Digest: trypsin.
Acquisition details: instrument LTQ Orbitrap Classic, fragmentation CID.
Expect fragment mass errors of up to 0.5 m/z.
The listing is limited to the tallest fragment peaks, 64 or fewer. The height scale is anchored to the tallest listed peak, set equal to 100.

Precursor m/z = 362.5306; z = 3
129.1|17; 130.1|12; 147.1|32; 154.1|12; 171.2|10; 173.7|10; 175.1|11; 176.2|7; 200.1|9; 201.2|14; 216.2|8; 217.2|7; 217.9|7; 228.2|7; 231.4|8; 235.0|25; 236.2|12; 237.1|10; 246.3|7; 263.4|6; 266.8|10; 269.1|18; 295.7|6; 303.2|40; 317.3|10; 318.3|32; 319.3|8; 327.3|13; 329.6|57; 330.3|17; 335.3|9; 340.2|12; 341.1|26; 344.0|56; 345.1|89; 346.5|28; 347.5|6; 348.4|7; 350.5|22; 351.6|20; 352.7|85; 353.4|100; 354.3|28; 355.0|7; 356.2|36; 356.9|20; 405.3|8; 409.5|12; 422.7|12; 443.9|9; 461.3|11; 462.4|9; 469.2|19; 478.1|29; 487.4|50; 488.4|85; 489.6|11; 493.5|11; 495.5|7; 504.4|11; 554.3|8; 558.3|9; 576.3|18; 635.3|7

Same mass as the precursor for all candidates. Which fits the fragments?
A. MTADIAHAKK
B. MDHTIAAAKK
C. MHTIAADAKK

Option C. Series b and y, matched ions: 5 for A, 7 for B and 10 for C.

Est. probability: 95%
Peak labels: {"147.1": "y1+", "266.8": "y5++", "269.1": "b2+", "346.5": "y3+", "356.9": "precursor-H2O+++", "409.5": "y8++", "461.3": "y4+", "478.1": "y9++", "554.3": "b5+"}